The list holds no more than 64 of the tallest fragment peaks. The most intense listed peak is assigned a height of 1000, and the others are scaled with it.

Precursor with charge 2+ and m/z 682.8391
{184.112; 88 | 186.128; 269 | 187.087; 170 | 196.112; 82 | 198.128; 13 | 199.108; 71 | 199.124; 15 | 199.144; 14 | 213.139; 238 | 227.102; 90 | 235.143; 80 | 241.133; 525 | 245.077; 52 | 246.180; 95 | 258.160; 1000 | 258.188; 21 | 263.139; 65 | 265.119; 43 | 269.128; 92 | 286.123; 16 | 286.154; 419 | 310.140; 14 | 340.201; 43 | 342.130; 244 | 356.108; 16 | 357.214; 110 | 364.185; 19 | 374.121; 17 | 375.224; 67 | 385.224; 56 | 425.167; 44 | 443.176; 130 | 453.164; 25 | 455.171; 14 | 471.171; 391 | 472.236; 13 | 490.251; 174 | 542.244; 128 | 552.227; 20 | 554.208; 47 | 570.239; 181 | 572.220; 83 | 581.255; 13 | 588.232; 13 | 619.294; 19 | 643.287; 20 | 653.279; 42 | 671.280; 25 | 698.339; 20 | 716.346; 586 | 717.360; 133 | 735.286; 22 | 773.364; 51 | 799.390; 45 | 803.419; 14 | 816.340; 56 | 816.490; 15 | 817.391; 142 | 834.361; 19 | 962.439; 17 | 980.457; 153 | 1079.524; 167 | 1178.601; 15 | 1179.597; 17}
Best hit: WVVYTPEDEVK
Confidence in the match: 99%
Modifications: none; Monoisotopic mass: 1363.6660 Da; Share of listed intensity explained: 66%; Taxon: Leishmania mexicana; Neutral mass: 1363.664 Da; Stretches of unproven order: V10-K11
Fragment annotation: 258.160: a2, 716.346: y6, 286.154: b2, 471.171: internal PEDE, 342.130: internal PED, 570.239: internal PEDEV, 490.251: y4, 1079.524: y9, 980.457: y8, 817.391: y7, 443.176: internal TPED, 357.214: y3-H2O, 246.180: y2, 227.102: internal PE, 235.143: internal VY-CO, 199.108: internal TP, 375.224: y3, 263.139: internal VY, 385.224: b3, 245.077: internal ED, 799.390: y7-H2O, 265.119: internal YT, 698.339: y6-H2O, 619.294: y5, 364.185: internal VYT, 374.121: internal EDE, 1179.597: y10 isotope, 962.439: y8-H2O, 356.108: internal EDE-H2O, 1178.601: y10, 199.144: internal VV, 472.236: y4-H2O

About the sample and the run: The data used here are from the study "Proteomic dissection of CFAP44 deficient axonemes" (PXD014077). The specimen is from Leishmania mexicana MHOM/GT/2001/U1103. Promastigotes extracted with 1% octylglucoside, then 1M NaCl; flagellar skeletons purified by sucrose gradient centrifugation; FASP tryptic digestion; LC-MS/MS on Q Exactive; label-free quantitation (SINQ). Recorded for this sample: strain: MHOM/GT/2001/U1103 Cas9 T7; material: flagellar skeletons (axonemes) of promastigotes; genotype: parental (Cas9 T7); extract: detergent- and salt-insoluble flagellar skeleton fraction. Cleaved with trypsin. How were the spectra acquired? On Q Exactive, using HCD.